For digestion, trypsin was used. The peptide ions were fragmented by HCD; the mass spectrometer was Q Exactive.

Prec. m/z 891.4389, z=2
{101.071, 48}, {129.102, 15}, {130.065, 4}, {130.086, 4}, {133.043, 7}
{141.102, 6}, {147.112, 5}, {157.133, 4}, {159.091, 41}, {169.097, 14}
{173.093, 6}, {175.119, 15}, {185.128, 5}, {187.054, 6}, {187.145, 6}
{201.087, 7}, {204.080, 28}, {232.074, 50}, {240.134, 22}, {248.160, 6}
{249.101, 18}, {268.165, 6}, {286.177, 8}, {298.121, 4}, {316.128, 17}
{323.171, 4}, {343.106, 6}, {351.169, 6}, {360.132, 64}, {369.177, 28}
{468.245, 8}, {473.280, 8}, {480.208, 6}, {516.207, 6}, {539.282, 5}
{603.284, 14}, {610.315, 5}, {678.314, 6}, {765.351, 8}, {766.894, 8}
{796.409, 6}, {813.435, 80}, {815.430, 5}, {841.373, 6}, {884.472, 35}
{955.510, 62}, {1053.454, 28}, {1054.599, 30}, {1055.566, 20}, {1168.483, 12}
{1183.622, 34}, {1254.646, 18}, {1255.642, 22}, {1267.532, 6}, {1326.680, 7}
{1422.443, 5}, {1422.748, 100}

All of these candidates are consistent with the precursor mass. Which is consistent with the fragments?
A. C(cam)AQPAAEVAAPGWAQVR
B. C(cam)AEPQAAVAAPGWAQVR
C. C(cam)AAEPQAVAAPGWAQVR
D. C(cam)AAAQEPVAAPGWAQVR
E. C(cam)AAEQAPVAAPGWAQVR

A, sequence C(cam)AQPAAEVAAPGWAQVR. Matched b and y ions per candidate: 10 for A, 7 for B, 7 for C, 7 for D and 7 for E.

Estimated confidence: confident, 99%
Annotation: 175.119 = y1; 473.280 = y4; 813.435 = y7; 884.472 = y8; 955.510 = y9; 1183.622 = y11; 1254.646 = y12; 1422.748 = y14; 232.074 = b2; 360.132 = b3; 796.409 = y7-NH3; 766.894 = y15-H2O++; 343.106 = b3-NH3; 133.043 = a1; 204.080 = a2; 141.102 = int PA-CO; 169.097 = int PA; 173.093 = int AE-CO; 201.087 = int AE; 240.134 = int PAA; 369.177 = int PAAE; 468.245 = int PAAEV; 539.282 = int PAAEVA; 101.071 = immonium Q; 159.091 = immonium W; 1255.642 = y12 13C